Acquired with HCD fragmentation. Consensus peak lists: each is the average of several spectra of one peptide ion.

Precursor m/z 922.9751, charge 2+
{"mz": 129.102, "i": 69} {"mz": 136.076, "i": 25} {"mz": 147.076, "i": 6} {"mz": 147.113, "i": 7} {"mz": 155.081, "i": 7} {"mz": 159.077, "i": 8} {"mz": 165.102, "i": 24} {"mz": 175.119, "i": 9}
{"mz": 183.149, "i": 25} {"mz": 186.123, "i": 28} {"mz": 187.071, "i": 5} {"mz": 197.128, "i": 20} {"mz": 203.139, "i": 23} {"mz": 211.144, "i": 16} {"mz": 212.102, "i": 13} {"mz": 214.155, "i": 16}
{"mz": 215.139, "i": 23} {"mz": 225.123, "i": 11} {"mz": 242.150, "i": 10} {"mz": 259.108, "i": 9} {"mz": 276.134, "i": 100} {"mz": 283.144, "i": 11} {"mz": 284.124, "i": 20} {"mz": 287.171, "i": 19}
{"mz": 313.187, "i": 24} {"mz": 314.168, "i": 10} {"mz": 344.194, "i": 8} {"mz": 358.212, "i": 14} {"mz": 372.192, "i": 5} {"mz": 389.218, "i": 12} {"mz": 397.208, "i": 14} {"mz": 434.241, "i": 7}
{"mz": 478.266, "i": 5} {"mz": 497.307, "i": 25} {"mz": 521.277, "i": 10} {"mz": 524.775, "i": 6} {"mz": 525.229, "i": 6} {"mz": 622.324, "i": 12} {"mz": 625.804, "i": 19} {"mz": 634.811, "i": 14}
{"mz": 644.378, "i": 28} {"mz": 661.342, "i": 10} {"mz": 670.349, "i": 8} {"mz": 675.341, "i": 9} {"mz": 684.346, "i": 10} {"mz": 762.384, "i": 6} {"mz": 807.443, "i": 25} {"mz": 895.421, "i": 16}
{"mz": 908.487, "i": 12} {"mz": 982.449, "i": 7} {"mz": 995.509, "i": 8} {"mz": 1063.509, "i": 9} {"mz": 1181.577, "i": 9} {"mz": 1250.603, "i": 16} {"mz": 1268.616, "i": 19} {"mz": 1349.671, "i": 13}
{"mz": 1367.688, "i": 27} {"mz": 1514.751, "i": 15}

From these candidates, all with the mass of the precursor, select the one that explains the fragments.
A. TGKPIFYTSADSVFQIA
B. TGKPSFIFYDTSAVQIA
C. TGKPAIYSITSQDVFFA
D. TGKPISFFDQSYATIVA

It is A, TGKPIFYTSADSVFQIA. Count the b and y ions that match: 15 for A, 5 for B, 2 for C and 3 for D.

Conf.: near certain, 99%
Matched peaks:
immonium Y	136.076
b2	159.077
y2	203.139
b3	287.171
y3-H2O	313.187
y3-NH3	314.168
int. PIF	358.212
int. FQI	389.218
y4	478.266
b5	497.307
int. PIFY	521.277
b10-H2O²⁺	524.775
int. PIFYT	622.324
b12-H2O²⁺	625.804
b12²⁺	634.811
b6	644.378
b13-H2O²⁺	675.341
b13²⁺	684.346
b7	807.443
b8	908.487
b9	995.509
b11	1181.577
b12-H2O	1250.603
b12	1268.616
b13-H2O	1349.671
b13	1367.688
b14	1514.751